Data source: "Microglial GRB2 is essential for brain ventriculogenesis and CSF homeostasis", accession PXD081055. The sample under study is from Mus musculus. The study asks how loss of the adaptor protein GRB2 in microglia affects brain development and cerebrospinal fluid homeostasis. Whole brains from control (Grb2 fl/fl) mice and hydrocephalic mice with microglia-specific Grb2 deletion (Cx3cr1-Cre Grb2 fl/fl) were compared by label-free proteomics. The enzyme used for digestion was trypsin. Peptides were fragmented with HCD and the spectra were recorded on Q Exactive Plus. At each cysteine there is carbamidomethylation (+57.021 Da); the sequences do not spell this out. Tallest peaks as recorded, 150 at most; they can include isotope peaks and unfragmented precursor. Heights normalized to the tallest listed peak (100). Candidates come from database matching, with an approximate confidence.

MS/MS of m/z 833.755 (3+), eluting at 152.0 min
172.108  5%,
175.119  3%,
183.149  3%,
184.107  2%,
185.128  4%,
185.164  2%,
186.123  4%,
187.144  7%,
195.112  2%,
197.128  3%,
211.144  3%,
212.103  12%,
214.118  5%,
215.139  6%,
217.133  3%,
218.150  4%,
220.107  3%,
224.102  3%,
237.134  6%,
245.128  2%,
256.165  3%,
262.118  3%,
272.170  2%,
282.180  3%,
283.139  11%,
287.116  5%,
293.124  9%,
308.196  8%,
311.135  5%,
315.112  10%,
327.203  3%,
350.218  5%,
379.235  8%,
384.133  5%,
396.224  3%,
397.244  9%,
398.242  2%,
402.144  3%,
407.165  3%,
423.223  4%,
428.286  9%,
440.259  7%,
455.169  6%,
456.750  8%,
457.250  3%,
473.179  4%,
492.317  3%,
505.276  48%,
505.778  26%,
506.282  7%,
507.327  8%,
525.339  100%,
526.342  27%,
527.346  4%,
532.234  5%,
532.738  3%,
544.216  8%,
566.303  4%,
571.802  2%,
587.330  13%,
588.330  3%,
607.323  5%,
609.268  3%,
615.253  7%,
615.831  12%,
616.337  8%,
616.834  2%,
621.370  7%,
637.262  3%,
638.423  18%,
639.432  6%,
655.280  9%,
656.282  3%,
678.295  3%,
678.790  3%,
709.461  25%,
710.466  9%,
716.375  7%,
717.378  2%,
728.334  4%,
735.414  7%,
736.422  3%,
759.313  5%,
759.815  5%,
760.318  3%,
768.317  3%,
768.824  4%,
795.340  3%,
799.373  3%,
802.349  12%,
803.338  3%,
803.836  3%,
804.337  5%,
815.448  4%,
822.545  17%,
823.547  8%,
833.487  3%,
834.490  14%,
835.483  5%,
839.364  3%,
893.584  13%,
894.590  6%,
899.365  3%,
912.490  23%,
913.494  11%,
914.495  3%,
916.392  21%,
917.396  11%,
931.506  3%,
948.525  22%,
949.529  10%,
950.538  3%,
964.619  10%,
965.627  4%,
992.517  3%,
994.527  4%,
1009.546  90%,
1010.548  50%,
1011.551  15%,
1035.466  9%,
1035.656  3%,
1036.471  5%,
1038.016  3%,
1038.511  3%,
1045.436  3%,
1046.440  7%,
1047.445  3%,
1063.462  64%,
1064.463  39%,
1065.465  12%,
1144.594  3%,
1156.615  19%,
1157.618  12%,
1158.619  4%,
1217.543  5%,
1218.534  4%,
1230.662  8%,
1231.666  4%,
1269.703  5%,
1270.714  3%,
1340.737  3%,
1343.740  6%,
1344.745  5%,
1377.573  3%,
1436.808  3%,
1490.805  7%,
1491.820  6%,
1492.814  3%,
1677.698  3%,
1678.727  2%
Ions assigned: 218.15 [y2+ +AK], 428.29 [y4+ +PI], 525.34 [y5+ +P], 638.42 [y6+ +L], 709.46 [y7+ +A], 822.55 [y8+ +I], 893.58 [y9+ +A], 964.62 [y10+ +A], 1035.66 [y11+ +A], 1436.81 [y15+], 407.17 [b4+], 655.28 [b6+ +TF], 802.35 [b7+ +F], 916.39 [b8+ +N], 1063.46 [b9+ +F], 532.23 [b9++], 1217.54 [b11+ +PG], 609.27 [b11++], 1377.57 [b12+ +C], 768.32 [b14++ +SA], 1677.70 [b16+ +AA], 839.36 [b16++], 1144.59 [y22-NH3++], 637.26 [b6-H2O+], 899.37 [b8-NH3+], 1045.44 [b9-H2O+], 1046.44 [b9-NH3+], 759.31 [b14-H2O++], 795.34 [b15-NH3++], 1035.47 [a9+], 214.12 [int(AAA)], 256.17 [int(AAI)], 282.18 [int(ALP)], 308.20 [int(LPP)], 315.11 [int(PGC)], 327.20 [int(AAAI)], 379.24 [int(ALPP)], 402.14 [int(PGCS)], 473.18 [int(PGCSA)], 544.22 [int(PGCSAA)], 526.34 [y5+ isotope], 527.35 [y5+ 2nd isotope], 532.74 [b9++ isotope], 639.43 [y6+ isotope], 656.28 [b6+ isotope], 710.47 [y7+ isotope], 759.82 [b14-H2O++ isotope], 760.32 [b14-H2O++ 2nd isotope], 768.82 [b14++ isotope], 823.55 [y8+ isotope], 894.59 [y9+ isotope], 917.40 [b8+ isotope], 965.63 [y10+ isotope], 1036.47 [a9+ isotope], 1047.45 [b9-NH3+ isotope], 1064.46 [b9+ isotope], 1065.47 [b9+ 2nd isotope]
Candidate sequences:
#1 HGPDTFFNFPGCSAAAIALPPIAK (prob. 0.99)
Calculated monoisotopic mass: 2498.2417 Da
Intensity explained: 44%
Bonds covered: 16 of 23
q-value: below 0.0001
From protein: Neurobeachin (Nbea, Q9EPN1)
Organism: Mus musculus
Order not fixed by the main ion series: H1-D4, T5-F6, P10-G11, P21-I22, A23-K24
Likely co-fragmented peptide: VHLTGINVNPNALFPPVEFPAPR (3+, m/z 833.79): 175.12 [y1+], 237.13 [b2+], 272.17 [y2+], 350.22 [b3+], 440.26 [y4+], 587.33 [y5+], 621.37 [b6+], 716.38 [y6+], 735.41 [b7+], 912.49 [y8+], 948.53 [b9+], 1009.55 [y9+], 1156.62 [y10+], 1230.66 [b12+], 1269.70 [y11+], 1340.74 [y12+], 1343.74 [b13+], 1490.81 [b14+]